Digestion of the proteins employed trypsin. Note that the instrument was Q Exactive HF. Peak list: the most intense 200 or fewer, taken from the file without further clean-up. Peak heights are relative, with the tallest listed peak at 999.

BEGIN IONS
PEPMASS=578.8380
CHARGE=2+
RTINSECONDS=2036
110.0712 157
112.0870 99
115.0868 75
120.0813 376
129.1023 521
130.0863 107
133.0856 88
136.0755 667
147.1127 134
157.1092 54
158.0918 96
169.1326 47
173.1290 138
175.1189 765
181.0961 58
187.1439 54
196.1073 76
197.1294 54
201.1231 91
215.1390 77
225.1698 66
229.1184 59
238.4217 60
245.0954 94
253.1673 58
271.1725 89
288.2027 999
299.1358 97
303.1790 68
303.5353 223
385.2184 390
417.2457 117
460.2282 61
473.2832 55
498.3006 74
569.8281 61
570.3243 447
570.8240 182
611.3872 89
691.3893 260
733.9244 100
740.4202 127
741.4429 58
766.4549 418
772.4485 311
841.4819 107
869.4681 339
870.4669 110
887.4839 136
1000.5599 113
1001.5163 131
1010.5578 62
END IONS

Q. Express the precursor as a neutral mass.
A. Mass (neutral) 1155.661 Da, computed as (m/z − 1.00728) × 2.

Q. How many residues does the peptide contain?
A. Length: 9 residues.

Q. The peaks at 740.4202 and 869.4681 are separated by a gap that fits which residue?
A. Between the peaks lies a gap of 129.0479, matching glutamate (E), for which the residue mass is 129.0426.

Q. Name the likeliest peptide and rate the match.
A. {"RIDLIEEIR": "99%"}

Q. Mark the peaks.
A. 175.1189 is y1 | 288.2027 is y2 | 417.2457 is y3 | 772.4485 is y6 | 887.4839 is y7 | 1000.5599 is y8 | 385.2184 is b3 | 498.3006 is b4 | 611.3872 is b5 | 740.4202 is b6 | 869.4681 is b7 | 157.1092 is y1-H2O | 158.0918 is y1-NH3 | 271.1725 is y2-NH3 | 253.1673 is b2-NH3 | 569.8281 is p-H2O++ | 570.3243 is p-NH3++ | 201.1231 is internal ID-CO | 229.1184 is internal ID | 112.0870 is R-NH3 immonium | 570.8240 is p-NH3++ M+1 | 870.4669 is b7 M+1

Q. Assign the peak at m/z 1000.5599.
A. m/z: 1000.5599 | Ion: y8 | Description: the last 8 residues (IDLIEEIR), charge 1+

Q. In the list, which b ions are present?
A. b3, b4, b5, b6 and b7.